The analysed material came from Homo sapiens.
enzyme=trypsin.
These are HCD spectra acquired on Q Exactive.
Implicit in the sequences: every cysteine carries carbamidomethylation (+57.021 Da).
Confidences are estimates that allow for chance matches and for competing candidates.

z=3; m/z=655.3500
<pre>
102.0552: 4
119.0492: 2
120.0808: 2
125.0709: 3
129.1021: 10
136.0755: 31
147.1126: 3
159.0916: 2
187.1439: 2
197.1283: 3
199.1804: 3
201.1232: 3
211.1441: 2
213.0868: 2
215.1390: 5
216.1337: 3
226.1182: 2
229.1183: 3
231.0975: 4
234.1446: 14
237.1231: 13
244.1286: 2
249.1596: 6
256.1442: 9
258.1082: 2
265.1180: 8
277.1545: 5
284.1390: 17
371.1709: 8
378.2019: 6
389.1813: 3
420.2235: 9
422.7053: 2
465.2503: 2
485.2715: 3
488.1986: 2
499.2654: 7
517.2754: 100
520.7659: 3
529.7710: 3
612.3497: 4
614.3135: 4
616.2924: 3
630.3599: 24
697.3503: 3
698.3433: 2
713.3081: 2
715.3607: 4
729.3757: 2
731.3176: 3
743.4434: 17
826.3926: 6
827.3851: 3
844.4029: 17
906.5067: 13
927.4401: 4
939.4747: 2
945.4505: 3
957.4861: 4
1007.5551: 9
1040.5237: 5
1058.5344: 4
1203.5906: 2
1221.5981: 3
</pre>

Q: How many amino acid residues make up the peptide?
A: 16 residues long.

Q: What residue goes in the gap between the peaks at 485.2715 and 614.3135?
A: Spacing 129.0420 -> glutamate (E), residue mass 129.0426.

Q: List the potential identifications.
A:
- IDKQETEITYLIPWSK: secure, 99%

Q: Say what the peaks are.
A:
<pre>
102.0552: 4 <immonium E>
119.0492: 2 <?>
120.0808: 2 <?>
125.0709: 3 <?>
129.1021: 10 <y1-18>
136.0755: 31 <immonium Y>
147.1126: 3 <y1>
159.0916: 2 <immonium W>
187.1439: 2 <int. IT-28>
197.1283: 3 <int. IT-18>
199.1804: 3 <?>
201.1232: 3 <a2>
211.1441: 2 <int. IP>
213.0868: 2 <int. ET-18>
215.1390: 5 <int. IT>
216.1337: 3 <y2-18>
226.1182: 2 <?>
229.1183: 3 <b2>
231.0975: 4 <int. ET>
234.1446: 14 <y2>
237.1231: 13 <int. TY-28>
244.1286: 2 <int. DK>
249.1596: 6 <int. YL-28>
256.1442: 9 <int. PW-28>
258.1082: 2 <int. QE>
265.1180: 8 <int. TY>
277.1545: 5 <int. YL>
284.1390: 17 <int. PW>
371.1709: 8 <int. PWS>
378.2019: 6 <int. ITY>
389.1813: 3 <?>
420.2235: 9 <y3>
422.7053: 2 <b7^2+>
465.2503: 2 <?>
485.2715: 3 <b4>
488.1986: 2 <int. QETE>
499.2654: 7 <y4-18>
517.2754: 100 <y4>
520.7659: 3 <b9-18^2+>
529.7710: 3 <b9^2+>
612.3497: 4 <y5-18>
614.3135: 4 <b5>
616.2924: 3 <?>
630.3599: 24 <y5>
697.3503: 3 <b6-18>
698.3433: 2 <?>
713.3081: 2 <?>
715.3607: 4 <b6>
729.3757: 2 <?>
731.3176: 3 <?>
743.4434: 17 <y6>
826.3926: 6 <b7-18>
827.3851: 3 <?>
844.4029: 17 <b7>
906.5067: 13 <y7>
927.4401: 4 <?>
939.4747: 2 <b8-18>
945.4505: 3 <?>
957.4861: 4 <b8>
1007.5551: 9 <y8>
1040.5237: 5 <b9-18>
1058.5344: 4 <b9>
1203.5906: 2 <b10-18>
1221.5981: 3 <b10>
</pre>

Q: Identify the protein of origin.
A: Protein NipSnap homolog 3B (NIPSNAP3B, Q9BS92), residues 121 to 136.